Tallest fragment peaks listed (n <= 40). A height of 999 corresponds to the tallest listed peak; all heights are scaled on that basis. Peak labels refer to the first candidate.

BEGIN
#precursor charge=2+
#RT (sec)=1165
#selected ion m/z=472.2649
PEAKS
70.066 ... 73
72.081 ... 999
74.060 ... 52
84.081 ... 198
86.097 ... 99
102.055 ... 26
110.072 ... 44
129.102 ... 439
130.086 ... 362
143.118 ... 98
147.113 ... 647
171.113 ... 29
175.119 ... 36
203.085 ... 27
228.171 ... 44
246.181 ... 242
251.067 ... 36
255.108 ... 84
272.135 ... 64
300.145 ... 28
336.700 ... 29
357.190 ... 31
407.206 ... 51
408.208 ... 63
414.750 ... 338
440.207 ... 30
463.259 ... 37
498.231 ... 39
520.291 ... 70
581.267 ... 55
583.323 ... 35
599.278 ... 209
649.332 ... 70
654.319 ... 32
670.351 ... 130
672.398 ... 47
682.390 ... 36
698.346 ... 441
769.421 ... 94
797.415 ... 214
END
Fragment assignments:
- 147.113: y1
- 246.181: y2
- 672.398: y6
- 336.700: y6^2+
- 414.750: y7^2+
- 272.135: b2
- 498.231: b4
- 599.278: b5
- 300.145: b5^2+
- 698.346: b6
- 797.415: b7
- 129.102: y1-H2O
- 130.086: y1-NH3
- 228.171: y2-H2O
- 255.108: b2-NH3
- 581.267: b5-H2O
- 670.351: a6
- 769.421: a7
- 463.259: parent-H2O^2+
- 70.066: P immonium
- 72.081: V immonium
- 74.060: T immonium
- 84.081: K-NH3 immonium
- 102.055: E immonium
Sequence: DRPETVVK
Confidence: 99%
Mods: none
Elemental formula: C40H70N12O14
Backbone bonds with an ion: 6 of 7
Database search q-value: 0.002
Taxon: Bos taurus
Neutral mass: 942.515 Da
Residues whose order the peaks leave open: P3-E4

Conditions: organism=Bos taurus. Recorded for this sample: strain: German Holstein; material: kidney cortex and medulla; medium: total mixed ration, 15% crude protein. Peptides were produced with trypsin as the protease. Run on Q Exactive HF.